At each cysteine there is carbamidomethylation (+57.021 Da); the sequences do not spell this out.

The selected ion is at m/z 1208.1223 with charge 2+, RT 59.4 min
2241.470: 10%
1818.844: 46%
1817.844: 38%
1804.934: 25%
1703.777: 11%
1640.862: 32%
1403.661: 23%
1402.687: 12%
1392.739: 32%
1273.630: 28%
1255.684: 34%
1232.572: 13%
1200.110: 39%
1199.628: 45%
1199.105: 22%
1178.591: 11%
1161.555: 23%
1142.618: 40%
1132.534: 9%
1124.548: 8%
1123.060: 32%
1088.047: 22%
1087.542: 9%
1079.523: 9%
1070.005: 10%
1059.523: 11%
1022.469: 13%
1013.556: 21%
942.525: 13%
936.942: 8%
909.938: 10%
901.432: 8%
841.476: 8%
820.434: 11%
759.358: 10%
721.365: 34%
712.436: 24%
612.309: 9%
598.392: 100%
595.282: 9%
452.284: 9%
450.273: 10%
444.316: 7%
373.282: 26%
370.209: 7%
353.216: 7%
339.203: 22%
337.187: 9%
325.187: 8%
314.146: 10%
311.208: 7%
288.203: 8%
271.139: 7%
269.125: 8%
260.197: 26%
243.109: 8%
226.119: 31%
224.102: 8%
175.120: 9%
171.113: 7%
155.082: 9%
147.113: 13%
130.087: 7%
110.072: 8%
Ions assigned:
147.113,y1
260.197,y2
373.282,y3
444.316,y4
598.392,y6
712.436,y7
841.476,y8
942.525,y9
1013.556,y10
1142.618,y11
1255.684,y12
1392.739,y13
1640.862,y15
1087.542,y20++
1123.060,y21++
171.113,b2
370.209,b5
612.309,b7
1273.630,b12
1402.687,b13
1703.777,b16
1817.844,b17
130.087,y1-NH3
595.282,b7-NH3
1070.005,b21-NH3++
1199.105,p-H2O++
155.082,internal-PG
226.119,internal-PGA
243.109,internal-NQ
269.125,internal-NPG
314.146,internal-ANQ
339.203,internal-PGAL
452.284,internal-PGALI
110.072,imm(H)
1088.047,y20++ M+1
1818.844,b17 M+1
Rank 1: AVAGANQYTFHLEATENPGALIK (confidence 0.99)
Modified residues: none; Source protein: Ribulose-phosphate 3-epimerase (RPE, Q96AT9); Precursor neutral mass: 2414.230 Da

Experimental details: The sample is from Homo sapiens. The technique used to fragment the peptides was HCD.